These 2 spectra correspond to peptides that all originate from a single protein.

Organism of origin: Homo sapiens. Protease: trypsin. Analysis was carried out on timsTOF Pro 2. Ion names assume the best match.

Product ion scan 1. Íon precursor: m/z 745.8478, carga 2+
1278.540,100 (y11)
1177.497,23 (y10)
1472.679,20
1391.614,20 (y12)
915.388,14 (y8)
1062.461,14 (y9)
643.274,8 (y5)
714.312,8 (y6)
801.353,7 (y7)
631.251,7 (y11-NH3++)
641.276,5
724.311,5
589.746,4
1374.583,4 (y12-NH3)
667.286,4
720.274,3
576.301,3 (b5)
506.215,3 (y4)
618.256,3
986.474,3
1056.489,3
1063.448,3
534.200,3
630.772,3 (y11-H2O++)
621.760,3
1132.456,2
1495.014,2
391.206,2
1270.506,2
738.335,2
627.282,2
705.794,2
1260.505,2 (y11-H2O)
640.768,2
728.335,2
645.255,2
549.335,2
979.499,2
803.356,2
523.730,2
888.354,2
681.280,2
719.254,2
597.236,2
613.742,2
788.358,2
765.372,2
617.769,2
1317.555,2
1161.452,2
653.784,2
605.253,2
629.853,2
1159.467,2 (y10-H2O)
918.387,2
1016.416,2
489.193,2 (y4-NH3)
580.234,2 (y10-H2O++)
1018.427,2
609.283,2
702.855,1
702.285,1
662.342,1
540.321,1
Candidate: VITN(deam)FNSAHDTDR - 98%

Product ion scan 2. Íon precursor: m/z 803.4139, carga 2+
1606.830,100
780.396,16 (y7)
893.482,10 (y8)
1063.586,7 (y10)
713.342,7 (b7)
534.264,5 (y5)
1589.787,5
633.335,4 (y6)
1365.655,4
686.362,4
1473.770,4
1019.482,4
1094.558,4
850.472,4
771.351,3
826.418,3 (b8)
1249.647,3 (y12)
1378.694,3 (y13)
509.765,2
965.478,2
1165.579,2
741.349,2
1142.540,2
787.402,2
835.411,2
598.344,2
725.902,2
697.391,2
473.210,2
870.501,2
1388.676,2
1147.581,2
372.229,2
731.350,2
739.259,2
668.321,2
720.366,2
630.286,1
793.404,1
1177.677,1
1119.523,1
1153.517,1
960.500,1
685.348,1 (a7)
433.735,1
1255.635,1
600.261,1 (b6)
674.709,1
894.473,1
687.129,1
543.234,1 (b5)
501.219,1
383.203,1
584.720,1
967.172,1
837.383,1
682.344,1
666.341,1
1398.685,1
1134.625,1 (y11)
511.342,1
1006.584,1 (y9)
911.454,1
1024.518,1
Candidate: VQEDAGIIFVGSTNR - 99%

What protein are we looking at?
Protein-glutamine gamma-glutamyltransferase E (TGM3, Q08188).

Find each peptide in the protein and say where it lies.
VQEDAGIIFVGSTNR (156-170), VITNFNSAHDTDR (293-305).

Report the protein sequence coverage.
Out of 693 residues, 28; that is 4%.